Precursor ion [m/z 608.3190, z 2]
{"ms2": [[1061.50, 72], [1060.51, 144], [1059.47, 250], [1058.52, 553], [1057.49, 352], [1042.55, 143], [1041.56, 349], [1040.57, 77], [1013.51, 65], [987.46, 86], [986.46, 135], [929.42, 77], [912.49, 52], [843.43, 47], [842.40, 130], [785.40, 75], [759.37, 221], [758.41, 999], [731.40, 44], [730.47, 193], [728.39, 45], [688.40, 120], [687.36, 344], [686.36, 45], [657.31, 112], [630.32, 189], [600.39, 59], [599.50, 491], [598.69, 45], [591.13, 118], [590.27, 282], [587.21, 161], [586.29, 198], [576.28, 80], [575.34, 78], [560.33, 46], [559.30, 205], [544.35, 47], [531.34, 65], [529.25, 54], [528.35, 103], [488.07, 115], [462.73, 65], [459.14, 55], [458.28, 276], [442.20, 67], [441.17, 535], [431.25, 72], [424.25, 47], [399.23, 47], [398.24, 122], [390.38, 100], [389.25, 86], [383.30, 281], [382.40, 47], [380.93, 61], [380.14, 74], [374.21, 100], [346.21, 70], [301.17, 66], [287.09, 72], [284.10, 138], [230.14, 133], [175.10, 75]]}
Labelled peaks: 175.10 [y1], 458.28 [y4], 529.25 [y5], 586.29 [y6], 657.31 [y7], 728.39 [y8], 785.40 [y9], 842.40 [y10], 929.42 [y11], 374.21 [b2], 431.25 [b3], 559.30 [b5], 630.32 [b6], 687.36 [b7], 758.41 [b8], 912.49 [b10], 1041.56 [b11], 441.17 [y4-NH3], 346.21 [a2], 531.34 [a5], 1013.51 [a11], 599.50 [p-H2O^2+], 442.20 [y4-NH3 isotope], 459.14 [y4 isotope], 560.33 [b5 isotope], 688.40 [b7 isotope], 759.37 [b8 isotope], 843.43 [y10 isotope], 1042.55 [b11 isotope]
Shortlist:
1. [TMT6plex]-GSGGAAGAPGER - 0.99
Modifications: a TMT 6/10/11-plex tag on the N-terminus | Monoisotopic mass: 1214.6207 Da | Precursor mass error: +2.3 ppm | Intensity explained: 55% | Precursor neutral mass: 1214.623 Da | Order taken from the database: P9-G10

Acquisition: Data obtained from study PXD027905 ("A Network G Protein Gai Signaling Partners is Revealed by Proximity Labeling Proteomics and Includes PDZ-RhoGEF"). The sample was prepared from Homo sapiens. Digestion: trypsin. Mass spectrometer: Orbitrap Fusion. Fragmentation method: CID. Fragment tolerance: 0.5 m/z.